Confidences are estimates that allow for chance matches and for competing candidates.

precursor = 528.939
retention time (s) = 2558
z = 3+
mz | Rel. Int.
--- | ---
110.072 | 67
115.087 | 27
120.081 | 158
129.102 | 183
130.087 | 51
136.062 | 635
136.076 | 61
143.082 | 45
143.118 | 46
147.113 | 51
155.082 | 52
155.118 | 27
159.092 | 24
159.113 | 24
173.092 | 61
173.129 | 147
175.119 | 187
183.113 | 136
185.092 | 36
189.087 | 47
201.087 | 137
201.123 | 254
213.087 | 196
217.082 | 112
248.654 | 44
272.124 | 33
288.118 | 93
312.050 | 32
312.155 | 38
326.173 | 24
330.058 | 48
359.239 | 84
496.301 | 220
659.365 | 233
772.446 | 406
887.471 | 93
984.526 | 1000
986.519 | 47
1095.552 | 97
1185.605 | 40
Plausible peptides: {"LSEAAEPDIYHAIR": "99%"}
Theoretical neutral mass: 1583.7944 Da; Backbone bonds with an ion: 8 of 13; Stretches of unproven order: L1-S2, E3-E6, A12-I13
Fragment ions:
Imm-H	110.07
internal-AA-CO	115.09
Imm-Y	136.08
internal-AA	143.08
internal-EA-CO	173.09
a2	173.13
y1	175.12
b2-H2O	183.11
internal-PD-CO	185.09
internal-SE-CO	189.09
internal-EA	201.09
b2	201.12
internal-PD	213.09
internal-SE	217.08
y4++	248.65
internal-EAA	272.12
internal-SEA	288.12
b3-H2O	312.16
internal-PDI	326.17
y3	359.24
y4	496.30
y5	659.37
y6	772.45
y7	887.47
y8	984.53
y9-H2O	1095.55

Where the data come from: Protease used: trypsin.